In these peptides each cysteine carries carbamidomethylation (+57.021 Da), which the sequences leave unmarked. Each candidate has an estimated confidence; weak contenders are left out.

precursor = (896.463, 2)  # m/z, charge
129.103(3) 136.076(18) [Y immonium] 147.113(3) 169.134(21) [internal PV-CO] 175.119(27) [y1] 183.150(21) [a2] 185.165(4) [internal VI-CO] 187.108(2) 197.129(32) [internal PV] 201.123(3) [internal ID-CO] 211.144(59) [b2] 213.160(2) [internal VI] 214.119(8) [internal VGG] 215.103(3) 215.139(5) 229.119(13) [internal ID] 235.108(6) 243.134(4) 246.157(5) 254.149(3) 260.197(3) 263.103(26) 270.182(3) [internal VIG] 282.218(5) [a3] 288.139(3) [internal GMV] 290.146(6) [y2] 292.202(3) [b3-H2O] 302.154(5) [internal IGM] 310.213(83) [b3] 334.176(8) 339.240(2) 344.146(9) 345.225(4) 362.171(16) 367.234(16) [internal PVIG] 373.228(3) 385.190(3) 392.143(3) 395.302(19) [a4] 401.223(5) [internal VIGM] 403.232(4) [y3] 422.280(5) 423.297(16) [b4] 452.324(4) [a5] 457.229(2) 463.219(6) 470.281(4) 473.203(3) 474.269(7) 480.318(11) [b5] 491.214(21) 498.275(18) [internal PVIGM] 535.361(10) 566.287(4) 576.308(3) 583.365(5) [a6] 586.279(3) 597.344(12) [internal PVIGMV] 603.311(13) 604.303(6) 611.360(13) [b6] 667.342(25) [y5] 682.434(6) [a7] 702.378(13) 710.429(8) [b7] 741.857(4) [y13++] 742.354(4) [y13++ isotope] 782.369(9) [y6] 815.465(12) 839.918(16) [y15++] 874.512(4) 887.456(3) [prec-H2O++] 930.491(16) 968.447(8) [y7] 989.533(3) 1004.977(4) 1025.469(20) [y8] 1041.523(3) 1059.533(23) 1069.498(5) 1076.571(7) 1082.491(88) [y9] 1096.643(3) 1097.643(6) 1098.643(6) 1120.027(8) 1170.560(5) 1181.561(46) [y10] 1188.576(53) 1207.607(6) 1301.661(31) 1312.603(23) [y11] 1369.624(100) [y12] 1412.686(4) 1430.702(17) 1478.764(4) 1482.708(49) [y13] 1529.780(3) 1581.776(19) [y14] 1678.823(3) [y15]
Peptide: LPVIGMVGGWDTYIDR [near certain]
Modifications: none | Elemental formula: C82H126N20O23S | Calculated mass: 1790.9025 Da | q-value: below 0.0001 | Protein: Pyocin immunity protein (GPY51_16170, A0A6L9JQJ6) | Residues: 107-122
Apparently also in the isolation window: FDVEIEEDLVEEVAR/2 at m/z 896.43, with y2 246.157, b2 263.103, y3 345.225, b3 362.171, y4 474.269, b4 491.214, y5 603.311, b5 604.303, y6 702.378, y7 815.465, y8 930.491, y9 1059.533, y10 1188.576, y11 1301.661, y12 1430.702, y13 1529.780

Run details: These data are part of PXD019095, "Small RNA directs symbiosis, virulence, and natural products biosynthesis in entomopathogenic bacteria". In terms of species, the sample is from Photorhabdus laumondii. Cleavage enzyme: trypsin. The spectra were recorded on Q Exactive.